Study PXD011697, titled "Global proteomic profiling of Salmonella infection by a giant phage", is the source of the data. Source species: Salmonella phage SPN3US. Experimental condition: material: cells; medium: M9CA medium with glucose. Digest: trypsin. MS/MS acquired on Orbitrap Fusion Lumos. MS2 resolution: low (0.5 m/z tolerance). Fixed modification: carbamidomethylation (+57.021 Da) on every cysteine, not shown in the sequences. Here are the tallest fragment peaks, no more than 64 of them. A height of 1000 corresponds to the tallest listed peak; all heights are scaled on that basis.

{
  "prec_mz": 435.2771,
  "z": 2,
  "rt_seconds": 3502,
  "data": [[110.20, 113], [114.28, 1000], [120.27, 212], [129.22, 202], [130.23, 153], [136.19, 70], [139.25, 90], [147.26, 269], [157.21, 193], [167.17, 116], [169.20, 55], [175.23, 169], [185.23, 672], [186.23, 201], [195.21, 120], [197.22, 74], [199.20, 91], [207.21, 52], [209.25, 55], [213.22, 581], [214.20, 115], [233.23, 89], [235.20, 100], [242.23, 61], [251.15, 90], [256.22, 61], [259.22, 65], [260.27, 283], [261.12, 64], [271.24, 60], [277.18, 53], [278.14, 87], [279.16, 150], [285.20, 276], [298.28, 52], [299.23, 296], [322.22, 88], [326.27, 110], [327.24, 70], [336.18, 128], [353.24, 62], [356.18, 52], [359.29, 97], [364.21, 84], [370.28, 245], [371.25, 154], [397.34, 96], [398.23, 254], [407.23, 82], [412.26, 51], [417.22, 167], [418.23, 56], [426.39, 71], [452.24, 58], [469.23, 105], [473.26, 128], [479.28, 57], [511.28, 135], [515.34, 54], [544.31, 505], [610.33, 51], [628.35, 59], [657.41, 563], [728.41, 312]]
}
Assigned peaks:
- y2, 260.27
- y3, 359.29
- y4, 473.26
- y5, 544.31
- y6, 657.41
- y7, 728.41
- b2, 213.22
- b3, 326.27
- b4, 397.34
- b5, 511.28
- b6, 610.33
- y2-H2O, 242.23
- a2, 185.23
- a3, 298.28
- parent-H2O++, 426.39
Putative IDs:
  [+42.0106]-VAIANVLK 85%
Mods: acetylation on the N-terminus
Formula: C40H72N10O11
Theoretical neutral mass: 868.5382 Da
Explained intensity: 36%
Neutral mass: 868.540 Da